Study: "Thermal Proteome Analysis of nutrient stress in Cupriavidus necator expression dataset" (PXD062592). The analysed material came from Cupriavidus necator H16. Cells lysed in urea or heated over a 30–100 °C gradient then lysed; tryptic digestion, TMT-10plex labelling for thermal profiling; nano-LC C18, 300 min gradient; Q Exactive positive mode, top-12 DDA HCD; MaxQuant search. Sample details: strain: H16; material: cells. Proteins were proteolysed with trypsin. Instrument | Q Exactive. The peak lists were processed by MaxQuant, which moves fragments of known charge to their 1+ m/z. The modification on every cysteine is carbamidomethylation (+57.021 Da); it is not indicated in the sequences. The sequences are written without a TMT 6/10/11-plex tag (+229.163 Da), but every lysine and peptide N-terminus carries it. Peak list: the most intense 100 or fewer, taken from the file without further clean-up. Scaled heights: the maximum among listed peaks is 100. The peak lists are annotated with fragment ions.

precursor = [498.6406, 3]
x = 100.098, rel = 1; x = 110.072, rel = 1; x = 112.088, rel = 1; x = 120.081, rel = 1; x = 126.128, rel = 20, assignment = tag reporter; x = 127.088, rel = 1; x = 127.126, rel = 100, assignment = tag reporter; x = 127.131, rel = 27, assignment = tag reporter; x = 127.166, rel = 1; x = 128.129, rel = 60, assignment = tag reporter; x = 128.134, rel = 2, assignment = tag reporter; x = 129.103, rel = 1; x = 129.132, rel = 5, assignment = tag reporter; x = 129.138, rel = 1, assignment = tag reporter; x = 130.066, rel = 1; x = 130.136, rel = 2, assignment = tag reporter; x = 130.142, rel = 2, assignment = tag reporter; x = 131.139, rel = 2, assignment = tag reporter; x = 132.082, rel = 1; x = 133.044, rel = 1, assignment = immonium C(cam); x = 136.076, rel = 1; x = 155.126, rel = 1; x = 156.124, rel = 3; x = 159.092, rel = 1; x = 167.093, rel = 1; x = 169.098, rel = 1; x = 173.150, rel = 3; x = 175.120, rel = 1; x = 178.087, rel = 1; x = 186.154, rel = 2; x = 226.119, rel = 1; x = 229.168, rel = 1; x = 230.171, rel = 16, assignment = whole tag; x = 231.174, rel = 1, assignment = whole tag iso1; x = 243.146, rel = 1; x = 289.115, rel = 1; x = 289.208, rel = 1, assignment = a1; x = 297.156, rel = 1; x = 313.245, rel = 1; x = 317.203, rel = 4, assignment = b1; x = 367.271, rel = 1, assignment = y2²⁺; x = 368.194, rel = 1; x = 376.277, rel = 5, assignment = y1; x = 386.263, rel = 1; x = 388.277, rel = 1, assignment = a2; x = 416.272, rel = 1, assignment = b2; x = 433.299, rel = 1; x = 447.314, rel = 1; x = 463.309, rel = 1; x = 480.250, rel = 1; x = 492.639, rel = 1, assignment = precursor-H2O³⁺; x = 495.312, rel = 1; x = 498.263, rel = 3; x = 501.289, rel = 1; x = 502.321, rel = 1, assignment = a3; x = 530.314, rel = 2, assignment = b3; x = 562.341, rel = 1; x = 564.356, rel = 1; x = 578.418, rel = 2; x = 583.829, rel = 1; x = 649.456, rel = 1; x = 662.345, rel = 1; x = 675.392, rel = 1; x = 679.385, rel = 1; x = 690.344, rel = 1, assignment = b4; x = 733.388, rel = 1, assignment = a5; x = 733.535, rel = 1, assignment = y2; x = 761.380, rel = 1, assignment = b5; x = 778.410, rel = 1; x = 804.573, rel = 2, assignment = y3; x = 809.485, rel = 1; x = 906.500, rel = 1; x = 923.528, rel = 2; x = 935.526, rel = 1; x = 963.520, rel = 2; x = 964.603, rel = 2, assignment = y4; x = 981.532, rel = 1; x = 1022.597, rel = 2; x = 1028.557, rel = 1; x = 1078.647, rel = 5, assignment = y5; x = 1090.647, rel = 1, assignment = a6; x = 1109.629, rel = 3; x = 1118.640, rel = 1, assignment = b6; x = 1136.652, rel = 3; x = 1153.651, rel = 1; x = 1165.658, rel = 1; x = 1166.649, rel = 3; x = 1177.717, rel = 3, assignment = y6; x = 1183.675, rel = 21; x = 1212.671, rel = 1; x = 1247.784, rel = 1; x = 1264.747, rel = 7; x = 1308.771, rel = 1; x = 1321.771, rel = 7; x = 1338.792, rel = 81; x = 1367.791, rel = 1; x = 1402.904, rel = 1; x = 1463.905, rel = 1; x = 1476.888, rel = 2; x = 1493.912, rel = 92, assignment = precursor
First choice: SVNCAKK, probability 85%
Modifications: only the fixed ones; Formula: C56[13C]12H119N14[15N]3O17S; Bond coverage: 6 of 6; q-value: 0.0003; Protein: Lysozyme C (LYZ, P00698); Residues: 109-115; Species: Gallus gallus; Precursor neutral mass: 1492.900 Da; Stretches of unproven order: none